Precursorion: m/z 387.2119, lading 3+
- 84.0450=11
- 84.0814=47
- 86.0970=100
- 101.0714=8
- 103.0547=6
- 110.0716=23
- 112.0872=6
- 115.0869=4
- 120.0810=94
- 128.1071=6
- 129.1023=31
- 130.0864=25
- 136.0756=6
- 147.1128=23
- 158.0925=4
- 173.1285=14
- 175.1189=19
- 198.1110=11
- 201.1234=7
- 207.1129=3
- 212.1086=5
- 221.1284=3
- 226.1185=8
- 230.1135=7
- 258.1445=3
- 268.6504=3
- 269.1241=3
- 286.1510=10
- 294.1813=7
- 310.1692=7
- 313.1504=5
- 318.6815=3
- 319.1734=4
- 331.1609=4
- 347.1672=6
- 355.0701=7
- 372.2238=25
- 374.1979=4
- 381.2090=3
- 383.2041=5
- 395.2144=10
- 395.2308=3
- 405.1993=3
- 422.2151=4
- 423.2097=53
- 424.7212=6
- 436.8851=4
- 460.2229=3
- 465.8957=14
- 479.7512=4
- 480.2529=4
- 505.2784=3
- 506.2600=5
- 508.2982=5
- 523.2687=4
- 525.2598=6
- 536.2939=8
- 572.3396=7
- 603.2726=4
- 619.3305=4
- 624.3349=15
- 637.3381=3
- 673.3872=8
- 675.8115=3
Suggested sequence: REHITQTFK [very strong]
Mods: none | Calculated monoisotopic mass: 1158.6146 Da | Intensity explained: 74% | Stretches of unproven order: R1-E2
Annotated peaks: {"84.05": "immonium E-H2O", "84.08": "immonium K-NH3", "86.10": "immonium L/I", "101.07": "immonium Q", "110.07": "immonium H", "112.09": "immonium R-NH3", "120.08": "immonium F", "129.10": "y1-H2O", "130.09": "y1-NH3", "147.11": "y1", "212.11": "b3²⁺", "230.11": "int. TQ", "268.65": "b4²⁺", "269.12": "b2-NH3", "286.15": "b2", "294.18": "y2", "310.17": "b5-H2O²⁺", "313.15": "int. TQT-H2O", "319.17": "b5²⁺", "331.16": "int. TQT", "374.20": "b6-H2O²⁺", "381.21": "precursor-H2O³⁺", "383.20": "b6²⁺", "395.21": "a3", "395.23": "y3", "405.20": "b3-H2O", "423.21": "b3", "424.72": "b7-H2O²⁺", "480.25": "int. HITQ", "505.28": "y4-H2O", "506.26": "y4-NH3", "508.30": "a4", "536.29": "b4", "619.33": "b5-H2O", "624.33": "y5", "637.34": "b5"}

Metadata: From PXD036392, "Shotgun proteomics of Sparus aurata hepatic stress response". Sample organism: Sparus aurata. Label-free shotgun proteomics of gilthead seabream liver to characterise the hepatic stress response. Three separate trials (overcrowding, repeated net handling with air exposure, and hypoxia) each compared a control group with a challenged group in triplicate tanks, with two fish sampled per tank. Protein cleavage by trypsin. Instrument = Q Exactive.